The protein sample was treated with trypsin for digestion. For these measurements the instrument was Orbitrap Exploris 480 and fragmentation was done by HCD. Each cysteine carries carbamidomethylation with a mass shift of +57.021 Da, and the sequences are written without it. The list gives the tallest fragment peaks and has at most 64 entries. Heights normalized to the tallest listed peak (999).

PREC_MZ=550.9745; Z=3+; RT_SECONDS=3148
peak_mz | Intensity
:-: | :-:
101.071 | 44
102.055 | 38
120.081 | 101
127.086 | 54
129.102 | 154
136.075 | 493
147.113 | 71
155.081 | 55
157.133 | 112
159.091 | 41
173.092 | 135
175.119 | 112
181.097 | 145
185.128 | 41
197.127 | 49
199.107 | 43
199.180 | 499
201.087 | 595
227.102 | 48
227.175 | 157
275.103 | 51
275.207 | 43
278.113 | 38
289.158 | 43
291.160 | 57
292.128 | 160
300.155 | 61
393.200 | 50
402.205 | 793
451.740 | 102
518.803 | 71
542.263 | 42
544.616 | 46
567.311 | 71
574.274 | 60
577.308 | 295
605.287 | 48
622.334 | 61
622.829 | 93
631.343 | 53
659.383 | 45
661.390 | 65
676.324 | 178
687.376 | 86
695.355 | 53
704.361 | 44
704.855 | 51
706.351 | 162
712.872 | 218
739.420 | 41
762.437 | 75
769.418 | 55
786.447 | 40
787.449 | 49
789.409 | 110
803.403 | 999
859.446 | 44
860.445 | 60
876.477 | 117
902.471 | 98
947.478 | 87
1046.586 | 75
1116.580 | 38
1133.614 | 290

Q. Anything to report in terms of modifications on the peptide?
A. No reportable modification.

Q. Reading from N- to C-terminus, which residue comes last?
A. K, that is, lysine.

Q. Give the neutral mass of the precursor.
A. A neutral mass of 1649.902 Da follows from (m/z − 1.00728) × 3.

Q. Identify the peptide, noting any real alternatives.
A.
1. IIYQSGLNTSDALKK 99%

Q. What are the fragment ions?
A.
immonium Q: 101.071
y1-H2O: 129.102
immonium Y: 136.075
y1: 147.113
a2: 199.180
b2: 227.175
y2: 275.207
y11(2+): 567.311
y12-H2O(2+): 622.334
y12-NH3(2+): 622.829
y12(2+): 631.343
y6: 661.390
y13-NH3(2+): 704.361
y13(2+): 712.872
y7: 762.437
y14(2+): 769.418
y8-NH3: 859.446
y8: 876.477
y10: 1046.586
y11-NH3: 1116.580
y11: 1133.614
Likely co-fragmented peptide: AEVPEGTFPR [z=2] - y1 175.119, b2 201.087, b3 300.155, y5 577.308, y6 706.351, y7 803.403, y8 902.471